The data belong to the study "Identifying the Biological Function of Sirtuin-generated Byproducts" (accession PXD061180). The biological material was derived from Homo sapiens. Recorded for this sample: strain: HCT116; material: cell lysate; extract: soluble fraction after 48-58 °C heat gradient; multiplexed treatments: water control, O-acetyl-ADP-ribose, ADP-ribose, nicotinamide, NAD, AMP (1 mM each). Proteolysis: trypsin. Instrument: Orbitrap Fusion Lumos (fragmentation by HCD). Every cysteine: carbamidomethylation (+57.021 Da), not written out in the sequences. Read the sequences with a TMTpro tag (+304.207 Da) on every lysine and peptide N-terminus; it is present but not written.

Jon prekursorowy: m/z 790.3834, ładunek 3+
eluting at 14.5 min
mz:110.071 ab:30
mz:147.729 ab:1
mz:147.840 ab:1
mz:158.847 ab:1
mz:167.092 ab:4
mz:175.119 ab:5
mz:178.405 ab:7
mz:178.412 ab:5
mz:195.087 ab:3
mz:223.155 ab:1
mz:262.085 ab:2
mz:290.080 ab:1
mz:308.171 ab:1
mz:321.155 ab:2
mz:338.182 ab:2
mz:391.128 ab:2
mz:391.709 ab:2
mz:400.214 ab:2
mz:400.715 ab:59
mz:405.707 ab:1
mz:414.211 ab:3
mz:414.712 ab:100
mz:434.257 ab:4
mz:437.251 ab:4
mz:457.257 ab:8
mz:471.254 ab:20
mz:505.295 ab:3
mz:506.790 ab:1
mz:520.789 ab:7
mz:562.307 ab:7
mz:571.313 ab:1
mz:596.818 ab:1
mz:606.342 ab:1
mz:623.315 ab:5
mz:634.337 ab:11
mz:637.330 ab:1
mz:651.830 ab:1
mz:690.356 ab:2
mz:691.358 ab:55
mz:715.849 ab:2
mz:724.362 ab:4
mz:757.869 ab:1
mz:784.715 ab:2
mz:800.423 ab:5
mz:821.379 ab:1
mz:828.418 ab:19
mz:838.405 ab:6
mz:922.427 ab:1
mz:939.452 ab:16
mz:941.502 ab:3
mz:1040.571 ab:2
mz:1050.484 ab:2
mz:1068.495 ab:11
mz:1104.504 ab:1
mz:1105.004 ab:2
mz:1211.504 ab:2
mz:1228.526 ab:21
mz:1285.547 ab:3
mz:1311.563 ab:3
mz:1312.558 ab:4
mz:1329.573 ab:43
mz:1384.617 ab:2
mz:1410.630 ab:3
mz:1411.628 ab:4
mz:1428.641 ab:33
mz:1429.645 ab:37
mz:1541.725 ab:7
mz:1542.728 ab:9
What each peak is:
175.12,y1 +R
338.18,y2 +Y
437.25,y3 +V
623.32,y5 +GE
724.36,y6 +T
838.41,y7 +N
939.45,y8 +T
1068.50,y9 +E
1228.53,y10 +C
1329.57,y11 +T
1428.64,y12 +V
1541.73,y13 +I
434.26,b1 +E
505.30,b2 +A
634.34,b3 +E
691.36,b4 +G
828.42,b5 +H
414.71,b5²⁺
941.50,b6 +I
471.25,b6²⁺
1040.57,b7 +V
520.79,b7²⁺
571.31,b8²⁺ +T
715.85,b10²⁺ +CE
321.16,y2-NH3
821.38,y7-NH3
922.43,y8-NH3
1050.48,y9-H2O
1211.50,y10-NH3
1311.56,y11-H2O
1312.56,y11-NH3
1410.63,y12-H2O
1411.63,y12-NH3
405.71,b5-H2O²⁺
562.31,b8-H2O²⁺
606.34,a3
800.42,a5
784.72,precursor-NH3³⁺
167.09,internal GH-CO
195.09,internal GH
262.09,internal TC
290.08,internal CE
308.17,internal GHI
391.13,internal TCE
110.07,immonium H
1429.65,y12 M+1
1542.73,y13 M+1
Candidates, best first:
  EAEGHIVTCETNTGEVYR [almost certain]
Modified residues: only the fixed ones; Molecular formula: C93[13C]7H158N26[15N]2O36S; Cleavages seen: 16 of 17